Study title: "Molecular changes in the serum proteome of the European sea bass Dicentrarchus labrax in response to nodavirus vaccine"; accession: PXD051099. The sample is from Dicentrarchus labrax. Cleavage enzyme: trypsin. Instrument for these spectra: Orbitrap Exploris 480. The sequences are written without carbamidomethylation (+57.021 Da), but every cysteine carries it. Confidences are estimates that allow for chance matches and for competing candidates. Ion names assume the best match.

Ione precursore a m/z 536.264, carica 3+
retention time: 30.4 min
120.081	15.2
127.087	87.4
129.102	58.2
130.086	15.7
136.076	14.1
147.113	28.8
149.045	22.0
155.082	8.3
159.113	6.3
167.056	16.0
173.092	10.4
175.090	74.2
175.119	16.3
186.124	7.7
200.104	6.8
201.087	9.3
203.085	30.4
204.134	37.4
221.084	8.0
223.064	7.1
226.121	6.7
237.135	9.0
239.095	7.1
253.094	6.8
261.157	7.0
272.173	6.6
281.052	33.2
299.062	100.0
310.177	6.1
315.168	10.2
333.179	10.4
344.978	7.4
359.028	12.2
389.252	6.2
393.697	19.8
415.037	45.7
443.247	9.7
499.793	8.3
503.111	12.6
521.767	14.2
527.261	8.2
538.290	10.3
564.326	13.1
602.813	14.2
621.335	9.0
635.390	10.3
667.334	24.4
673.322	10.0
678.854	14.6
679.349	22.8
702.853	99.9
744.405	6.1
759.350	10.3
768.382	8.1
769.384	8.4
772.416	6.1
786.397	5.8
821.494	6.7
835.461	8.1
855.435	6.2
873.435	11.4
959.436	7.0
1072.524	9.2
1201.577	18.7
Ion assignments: 147.113: y_1+, 204.134: y_2+, 333.179: y_3+, 538.290: y_10++, 602.813: y_11++, 667.334: y_12++, 702.853: y_13++, 203.085: b_2+, 129.102: y_1-H2O+, 130.086: y_1-NH3+, 186.124: y_2-H2O+, 315.168: y_3-H2O+, 175.090: a_2+, 443.247: ELSI internal
Top candidate: AMAEESRGELSIEGK [very high, 99%]
Explained intensity: 37%
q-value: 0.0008
Species: Dicentrarchus labrax
Neutral mass: 1605.770 Da
Residues the ladder does not order: A1-M2, S6-I12